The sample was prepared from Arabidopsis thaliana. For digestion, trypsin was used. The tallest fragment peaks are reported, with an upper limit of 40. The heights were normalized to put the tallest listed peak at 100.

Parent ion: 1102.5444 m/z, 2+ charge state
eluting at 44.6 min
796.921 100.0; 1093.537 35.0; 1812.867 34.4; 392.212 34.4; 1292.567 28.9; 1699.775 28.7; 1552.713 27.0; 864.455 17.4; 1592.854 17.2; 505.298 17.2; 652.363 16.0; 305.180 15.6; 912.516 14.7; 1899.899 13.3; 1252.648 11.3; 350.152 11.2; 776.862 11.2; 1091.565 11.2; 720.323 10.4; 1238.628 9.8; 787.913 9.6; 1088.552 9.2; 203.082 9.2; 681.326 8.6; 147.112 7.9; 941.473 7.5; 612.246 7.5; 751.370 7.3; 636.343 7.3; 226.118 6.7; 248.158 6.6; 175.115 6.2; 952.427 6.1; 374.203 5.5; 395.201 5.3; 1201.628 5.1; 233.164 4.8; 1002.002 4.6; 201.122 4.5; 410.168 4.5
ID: MAFFDPSRPQDFLFISGTK
Estimated confidence: 99%
Other possibilities: nothing close
PTMs: none | Formula: C103H150N24O28S | Mass error: -1.3 ppm | Cleavages seen: 12 of 18 | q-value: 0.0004 | Protein match: ATP sulfurylase 1, chloroplastic (APS1, Q9LIK9) | Location: 400-418 | Measured neutral mass: 2203.074 Da | Order not shown by the fragments: M1-A2, F4-D5, P6-R8, P9-D11
Matched peaks:
796.921 100.0 (y14^2+); 1093.537 35.0 (prec-H2O^2+); 1812.867 34.4 (b15); 392.212 34.4 (y4); 1292.567 28.9 (b11); 1699.775 28.7 (b14); 1552.713 27.0 (b13); 864.455 17.4 (n/a); 1592.854 17.2 (y14); 505.298 17.2 (y5); 652.363 16.0 (y6); 305.180 15.6 (y3); 912.516 14.7 (y8); 1899.899 13.3 (b16); 1252.648 11.3 (y11); 350.152 11.2 (b3); 776.862 11.2 (b13^2+); 1091.565 11.2 (n/a); 720.323 10.4 (b12^2+); 1238.628 9.8 (n/a); 787.913 9.6 (y14-H2O^2+); 1088.552 9.2 (n/a); 203.082 9.2 (b2); 681.326 8.6 (int. PSRPQD); 147.112 7.9 (y1); 941.473 7.5 (n/a); 612.246 7.5 (b5); 751.370 7.3 (n/a); 636.343 7.3 (n/a); 226.118 6.7 (int. PQ); 248.158 6.6 (y2); 175.115 6.2 (n/a); 952.427 6.1 (b8); 374.203 5.5 (y4-H2O); 395.201 5.3 (n/a); 1201.628 5.1 (n/a); 233.164 4.8 (n/a); 1002.002 4.6 (n/a); 201.122 4.5 (int. IS); 410.168 4.5 (int. FFD)